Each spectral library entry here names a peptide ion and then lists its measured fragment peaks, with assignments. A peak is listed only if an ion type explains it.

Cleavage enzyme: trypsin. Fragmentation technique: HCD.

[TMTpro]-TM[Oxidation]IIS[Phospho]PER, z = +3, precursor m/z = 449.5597
BEGIN PEAKS
112.086 | 7% "R-NH3 immonium"
175.117 | 34% "y_1"
305.212 | 26% "cleaved tag"
401.212 | 55% "y_3"
406.260 | 67% "b_1"
470.232 | 89% "y_4-H3PO4"
489.296 | 25% "b_2-CH4SO"
535.284 | 11% "b_2-H2O"
550.199 | 7% "y_4-H2O"
553.294 | 100% "b_2"
568.209 | 11% "y_4"
583.316 | 91% "y_5-H3PO4"
602.379 | 11% "b_3-CH4SO"
638.383 | 14% "a_3"
666.378 | 36% "b_3"
696.399 | 22% "y_6-H3PO4"
END PEAKS
P(correct): 0.99